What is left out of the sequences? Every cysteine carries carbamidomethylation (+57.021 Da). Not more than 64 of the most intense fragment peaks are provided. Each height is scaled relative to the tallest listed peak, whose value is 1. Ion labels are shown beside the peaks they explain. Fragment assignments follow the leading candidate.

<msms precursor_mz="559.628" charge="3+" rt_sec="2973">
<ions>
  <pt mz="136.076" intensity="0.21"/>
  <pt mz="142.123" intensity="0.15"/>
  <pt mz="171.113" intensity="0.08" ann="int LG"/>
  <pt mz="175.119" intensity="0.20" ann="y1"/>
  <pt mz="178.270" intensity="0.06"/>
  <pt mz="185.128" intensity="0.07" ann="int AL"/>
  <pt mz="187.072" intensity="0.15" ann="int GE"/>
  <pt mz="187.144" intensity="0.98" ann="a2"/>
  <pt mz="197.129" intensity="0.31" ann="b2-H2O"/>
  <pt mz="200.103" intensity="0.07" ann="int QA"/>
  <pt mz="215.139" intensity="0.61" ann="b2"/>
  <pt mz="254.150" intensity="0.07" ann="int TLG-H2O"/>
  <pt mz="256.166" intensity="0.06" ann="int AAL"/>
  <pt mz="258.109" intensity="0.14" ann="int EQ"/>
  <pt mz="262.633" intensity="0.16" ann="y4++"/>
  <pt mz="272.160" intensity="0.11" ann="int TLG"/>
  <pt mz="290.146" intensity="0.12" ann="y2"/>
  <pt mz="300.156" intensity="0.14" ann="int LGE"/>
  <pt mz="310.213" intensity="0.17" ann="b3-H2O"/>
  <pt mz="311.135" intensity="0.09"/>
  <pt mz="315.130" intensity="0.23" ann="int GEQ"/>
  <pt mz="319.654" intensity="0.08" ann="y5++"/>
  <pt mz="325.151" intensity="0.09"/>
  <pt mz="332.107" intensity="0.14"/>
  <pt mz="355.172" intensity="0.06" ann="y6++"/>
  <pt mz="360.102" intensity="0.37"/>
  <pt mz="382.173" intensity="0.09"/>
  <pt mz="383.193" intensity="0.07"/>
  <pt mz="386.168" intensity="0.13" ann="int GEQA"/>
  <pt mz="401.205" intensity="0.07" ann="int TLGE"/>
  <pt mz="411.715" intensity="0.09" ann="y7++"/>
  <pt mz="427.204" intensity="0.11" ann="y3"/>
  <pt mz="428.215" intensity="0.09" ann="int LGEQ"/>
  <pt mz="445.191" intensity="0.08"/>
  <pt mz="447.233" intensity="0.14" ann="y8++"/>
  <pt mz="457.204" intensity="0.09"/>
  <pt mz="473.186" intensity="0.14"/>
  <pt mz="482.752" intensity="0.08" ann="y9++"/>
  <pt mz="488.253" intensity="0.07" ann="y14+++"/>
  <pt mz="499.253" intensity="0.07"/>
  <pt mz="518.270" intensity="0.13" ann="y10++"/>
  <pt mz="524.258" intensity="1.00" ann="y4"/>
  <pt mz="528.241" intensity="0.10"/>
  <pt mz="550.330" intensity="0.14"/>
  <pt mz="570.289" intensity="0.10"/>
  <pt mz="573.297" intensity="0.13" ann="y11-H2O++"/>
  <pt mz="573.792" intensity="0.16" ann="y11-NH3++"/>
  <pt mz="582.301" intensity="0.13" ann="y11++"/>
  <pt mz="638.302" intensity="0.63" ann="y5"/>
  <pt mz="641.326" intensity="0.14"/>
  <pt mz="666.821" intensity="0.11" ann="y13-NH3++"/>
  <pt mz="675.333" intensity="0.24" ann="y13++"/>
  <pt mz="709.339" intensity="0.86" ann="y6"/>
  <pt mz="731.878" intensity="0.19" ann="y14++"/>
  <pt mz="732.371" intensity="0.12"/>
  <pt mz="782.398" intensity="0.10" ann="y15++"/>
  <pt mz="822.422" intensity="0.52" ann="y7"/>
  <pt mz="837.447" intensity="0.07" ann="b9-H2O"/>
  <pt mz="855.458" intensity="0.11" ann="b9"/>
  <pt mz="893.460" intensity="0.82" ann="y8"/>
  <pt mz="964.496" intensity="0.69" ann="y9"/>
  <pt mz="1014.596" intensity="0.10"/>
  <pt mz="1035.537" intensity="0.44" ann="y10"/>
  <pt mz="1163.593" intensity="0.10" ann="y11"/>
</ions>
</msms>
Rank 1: ITLGEQAAALANPHDR
Match confidence: very high
Next best: none close
Chemical formula: C71H117N23O24
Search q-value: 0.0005
Species: Homo sapiens
Precursor neutral mass: 1675.862 Da
Residues whose order the peaks leave open: G4-E5

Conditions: The sample derives from Homo sapiens. Conditions of this sample: run type: fraction series; material: purified dynactin complex from brain; treatment: BS3 crosslinking; dose: 1.5 mM BS3; time: 2 hours crosslinking at 4 °C; extract: strong cation exchange crosslink enrichment; fraction: SCX fractions 16-17. Proteolytic enzyme: trypsin. Analysis was carried out on Orbitrap Fusion Lumos.